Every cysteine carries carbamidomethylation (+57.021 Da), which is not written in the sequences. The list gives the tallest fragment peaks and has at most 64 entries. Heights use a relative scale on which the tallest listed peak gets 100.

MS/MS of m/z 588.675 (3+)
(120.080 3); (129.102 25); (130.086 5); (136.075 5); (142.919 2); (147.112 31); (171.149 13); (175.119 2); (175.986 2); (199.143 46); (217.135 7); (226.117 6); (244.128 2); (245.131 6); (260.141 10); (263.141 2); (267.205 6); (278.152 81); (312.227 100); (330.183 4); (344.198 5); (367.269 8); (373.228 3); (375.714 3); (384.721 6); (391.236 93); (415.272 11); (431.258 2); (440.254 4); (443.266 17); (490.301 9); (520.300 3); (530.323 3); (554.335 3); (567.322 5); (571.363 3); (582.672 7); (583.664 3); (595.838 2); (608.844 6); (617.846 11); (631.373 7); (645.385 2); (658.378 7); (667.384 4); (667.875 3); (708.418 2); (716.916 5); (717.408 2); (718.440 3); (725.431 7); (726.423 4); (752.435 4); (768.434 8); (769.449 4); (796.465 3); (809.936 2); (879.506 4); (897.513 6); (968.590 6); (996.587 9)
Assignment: VRLGALDATVHTVVANK (high, 99%)
Bond coverage: 10 of 16 | Stretches of unproven order: V1-D7
Peaks accounted for: b2-NH3++ at 120.080, y1-H2O at 129.102, y1-NH3 at 130.086, y1 at 147.112, y2-NH3 at 244.128, y7-H2O++ at 375.714, y7++ at 384.721, y4 at 431.258, b9-H2O++ at 440.254, y10++ at 520.300, y5 at 530.323, b11++ at 567.322, prec-H2O+++ at 582.672, b12-H2O++ at 608.844, b12++ at 617.846, y6 at 631.373, b13-H2O++ at 658.378, b13++ at 667.384, b14++ at 716.916, b7 at 725.431, b15++ at 752.435, y7 at 768.434, b8 at 796.465, b9-H2O at 879.506, b9 at 897.513, a10 at 968.590, b10 at 996.587

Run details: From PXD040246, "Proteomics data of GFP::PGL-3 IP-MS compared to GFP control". The sample was prepared from Caenorhabditis elegans. Conditions of this sample: material: embryos; treatment: heat stress (26 °C); extract: GFP-Trap immunoprecipitation. For digestion, trypsin was used. The fragmentation method was HCD, and the measurements were made on Orbitrap Exploris 480.